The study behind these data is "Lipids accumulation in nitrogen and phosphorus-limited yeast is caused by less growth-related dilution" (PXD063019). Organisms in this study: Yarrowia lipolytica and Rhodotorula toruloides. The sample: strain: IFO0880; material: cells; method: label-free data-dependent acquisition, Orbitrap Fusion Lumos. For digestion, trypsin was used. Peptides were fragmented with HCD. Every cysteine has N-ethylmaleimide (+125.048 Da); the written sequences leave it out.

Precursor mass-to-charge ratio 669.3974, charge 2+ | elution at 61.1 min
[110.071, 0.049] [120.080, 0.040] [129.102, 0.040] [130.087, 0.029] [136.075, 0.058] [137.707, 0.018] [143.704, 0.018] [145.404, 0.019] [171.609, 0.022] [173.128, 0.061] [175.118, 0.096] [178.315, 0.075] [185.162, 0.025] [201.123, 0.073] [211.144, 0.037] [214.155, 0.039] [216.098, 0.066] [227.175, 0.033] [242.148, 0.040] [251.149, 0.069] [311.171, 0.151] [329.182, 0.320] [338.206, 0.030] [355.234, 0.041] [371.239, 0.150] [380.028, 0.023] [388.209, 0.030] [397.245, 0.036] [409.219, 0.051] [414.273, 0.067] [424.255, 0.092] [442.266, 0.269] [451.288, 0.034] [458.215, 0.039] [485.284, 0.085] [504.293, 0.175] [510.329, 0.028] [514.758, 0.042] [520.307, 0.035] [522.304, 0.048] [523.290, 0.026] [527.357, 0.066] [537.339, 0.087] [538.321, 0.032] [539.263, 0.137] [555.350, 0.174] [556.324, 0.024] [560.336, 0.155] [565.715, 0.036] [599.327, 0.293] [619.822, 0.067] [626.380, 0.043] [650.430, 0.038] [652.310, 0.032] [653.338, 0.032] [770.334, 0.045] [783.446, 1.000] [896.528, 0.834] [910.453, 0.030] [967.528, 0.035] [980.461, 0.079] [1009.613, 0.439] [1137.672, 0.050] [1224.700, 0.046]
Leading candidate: LSQLLLANNPVR
Certainty: confident
Mods: none
Chemical formula: C59H104N18O17
Intensity explained: 72%
Bond coverage: 9 of 11
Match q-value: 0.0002
Order taken from the database: L6-A7, P10-V11
Peak identities: {"173.128": "a2", "175.118": "y1", "201.123": "b2", "214.155": "QL-CO internal", "216.098": "SQ internal", "227.175": "LL internal", "242.148": "QL internal", "311.171": "b3-H2O", "329.182": "b3", "355.234": "QLL internal", "371.239": "y3", "414.273": "a4", "424.255": "b4-H2O", "442.266": "b4", "485.284": "y4", "527.357": "a5", "537.339": "b5-H2O", "538.321": "b5-NH3", "555.350": "b5", "599.327": "y5", "653.338": "y6-NH3", "783.446": "y7", "896.528": "y8", "1009.613": "y9", "1137.672": "y10", "1224.700": "y11"}